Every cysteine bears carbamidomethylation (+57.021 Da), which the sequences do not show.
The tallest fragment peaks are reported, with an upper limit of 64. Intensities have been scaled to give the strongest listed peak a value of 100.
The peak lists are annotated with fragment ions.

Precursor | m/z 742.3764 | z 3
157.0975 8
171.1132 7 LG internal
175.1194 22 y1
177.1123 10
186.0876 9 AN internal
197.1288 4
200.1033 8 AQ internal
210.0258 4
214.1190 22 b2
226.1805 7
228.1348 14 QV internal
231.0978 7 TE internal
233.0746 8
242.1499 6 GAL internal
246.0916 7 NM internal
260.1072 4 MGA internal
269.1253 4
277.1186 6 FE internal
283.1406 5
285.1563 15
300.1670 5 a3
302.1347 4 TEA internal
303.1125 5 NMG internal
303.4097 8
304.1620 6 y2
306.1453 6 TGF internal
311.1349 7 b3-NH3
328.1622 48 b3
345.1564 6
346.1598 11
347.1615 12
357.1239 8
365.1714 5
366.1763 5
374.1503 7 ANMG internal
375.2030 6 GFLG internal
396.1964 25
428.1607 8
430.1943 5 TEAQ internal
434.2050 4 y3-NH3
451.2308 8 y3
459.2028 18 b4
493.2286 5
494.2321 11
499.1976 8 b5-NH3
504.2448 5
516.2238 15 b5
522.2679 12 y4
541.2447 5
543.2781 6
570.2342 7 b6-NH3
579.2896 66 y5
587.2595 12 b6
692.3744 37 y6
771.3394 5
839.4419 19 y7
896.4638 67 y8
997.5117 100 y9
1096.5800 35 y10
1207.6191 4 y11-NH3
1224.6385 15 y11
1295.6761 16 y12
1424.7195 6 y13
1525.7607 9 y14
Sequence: [Carbamyl]-VANMGALTEAQVTGFLGAFER (confidence 85%) / anything else (confidence 15%)
PTMs: carbamylation on the N-terminus; Mass error: +5.7 ppm; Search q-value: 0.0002; Protein: 2-aminoethylphosphonate--pyruvate transaminase (phnW, A0A0S4KSK7); Protein's organism: Candidatus Nitrospira

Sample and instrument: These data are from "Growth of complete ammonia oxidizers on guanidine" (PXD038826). Source organism: Candidatus Nitrospira inopinata. The sample was digested using trypsin. Tandem mass spectra were obtained on Q Exactive HF by means of HCD fragmentation.